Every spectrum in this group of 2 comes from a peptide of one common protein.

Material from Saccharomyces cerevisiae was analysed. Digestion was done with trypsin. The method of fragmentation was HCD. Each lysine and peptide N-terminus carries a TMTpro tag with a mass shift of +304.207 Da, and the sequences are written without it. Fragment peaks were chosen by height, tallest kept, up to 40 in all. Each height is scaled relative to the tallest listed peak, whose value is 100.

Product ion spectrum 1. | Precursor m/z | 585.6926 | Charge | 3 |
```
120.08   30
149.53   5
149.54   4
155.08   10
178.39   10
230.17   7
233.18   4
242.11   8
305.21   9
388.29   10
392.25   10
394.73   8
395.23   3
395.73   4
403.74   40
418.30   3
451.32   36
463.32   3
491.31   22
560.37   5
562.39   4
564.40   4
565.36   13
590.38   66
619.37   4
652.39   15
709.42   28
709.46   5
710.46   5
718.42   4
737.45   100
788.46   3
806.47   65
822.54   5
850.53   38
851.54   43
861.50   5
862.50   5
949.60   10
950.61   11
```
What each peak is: y1 (451.32), y2 (565.36), y3 (652.39), y4 (709.42), y5 (806.47), y5++ (403.74), b1 (392.25), b2 (491.31), b3 (590.38), b4 (737.45), b5 (850.53), b6 (949.60), y5-H2O (788.46), y5-H2O++ (394.73), y5-NH3++ (395.23), a2 (463.32), a3 (562.39), a4 (709.46), a5 (822.54), internal PG (155.08), internal PGS (242.11), imm(F) (120.08), cleaved tag (305.21), b6 13C (950.61)
Call: SVVFIVPGSNK
ID confidence: near certain, 99%

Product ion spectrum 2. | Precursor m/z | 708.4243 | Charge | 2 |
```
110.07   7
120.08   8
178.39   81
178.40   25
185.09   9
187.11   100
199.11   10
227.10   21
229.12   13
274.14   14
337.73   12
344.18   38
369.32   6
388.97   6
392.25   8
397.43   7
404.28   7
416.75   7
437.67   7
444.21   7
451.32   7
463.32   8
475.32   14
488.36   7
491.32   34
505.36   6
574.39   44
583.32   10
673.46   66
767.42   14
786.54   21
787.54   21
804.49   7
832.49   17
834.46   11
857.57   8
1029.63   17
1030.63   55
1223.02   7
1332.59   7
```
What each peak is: y2 (187.11), y3 (274.14), b2 (475.32), b3 (574.39), b4 (673.46), b5 (786.54), b6 (857.57), b8 (1029.63)
Call: GLVVIAGDISPA
ID confidence: near certain, 99%

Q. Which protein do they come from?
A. H/ACA ribonucleoprotein complex subunit NHP2 (NHP2, P32495).

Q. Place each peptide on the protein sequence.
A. GLVVIAGDISPA (73-84), SVVFIVPGSNK (121-131).

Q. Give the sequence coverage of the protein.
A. covered=23; length=156 residues; coverage=15%